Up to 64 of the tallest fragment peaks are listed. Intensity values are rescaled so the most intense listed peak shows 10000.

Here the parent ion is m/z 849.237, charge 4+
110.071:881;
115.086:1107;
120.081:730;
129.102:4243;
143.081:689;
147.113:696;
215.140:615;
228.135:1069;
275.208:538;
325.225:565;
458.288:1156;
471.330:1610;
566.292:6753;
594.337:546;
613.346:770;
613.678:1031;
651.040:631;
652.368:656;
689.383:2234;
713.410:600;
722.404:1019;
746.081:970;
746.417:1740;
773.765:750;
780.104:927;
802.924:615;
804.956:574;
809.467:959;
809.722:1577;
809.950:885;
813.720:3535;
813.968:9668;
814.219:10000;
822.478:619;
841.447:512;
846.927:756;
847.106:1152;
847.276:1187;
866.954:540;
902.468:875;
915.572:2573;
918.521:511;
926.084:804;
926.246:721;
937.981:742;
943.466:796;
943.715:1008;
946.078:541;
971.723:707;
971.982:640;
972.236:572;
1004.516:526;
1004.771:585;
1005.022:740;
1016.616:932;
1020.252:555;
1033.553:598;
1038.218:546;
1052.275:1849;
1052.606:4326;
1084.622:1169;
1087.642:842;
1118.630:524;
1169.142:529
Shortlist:
1) AAPPAHRVQLYLQLGGLHGLDVATPSLFPVKK, high
Formula: C158H253N43O40
Monoisotopic mass: 3392.9085 Da
Protein: Lipid A biosynthesis acyltransferase (Amuc_1541, B2ULH5)
Precursor neutral mass: 3392.919 Da
Order not shown by the fragments: P4-L14, G15-L17, H18-V22, P25-F28, P29-V30
Fragment ions:
y(30)^4 2nd isotope 814.22
y(30)^4 isotope 813.97
y(29)^3 isotope 1052.61
y(1)-H2O 129.10
y(30)^4 813.72
y(8) 915.57
y(29)^3 1052.28
y(4) 471.33
y(30)^3 1084.62
y(8)^2 458.29
a(2) 115.09
y(9) 1016.62
imm. H 110.07
y(10) 1087.64
imm. F 120.08
y(1) 147.11
b(2) 143.08
y(15)^2 804.96
y(2) 275.21
y(18)^2 918.52

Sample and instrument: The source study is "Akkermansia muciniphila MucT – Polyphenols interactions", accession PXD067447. Sample origin: Akkermansia muciniphila ATCC BAA-835. Experimental condition: strain: MucT (ATCC BAA-835); material: cells; medium: basal medium; treatment: vehicle control; time: 12 h. The sample was digested using trypsin. The instrument in this experiment was Orbitrap Exploris 480; ions were fragmented by HCD.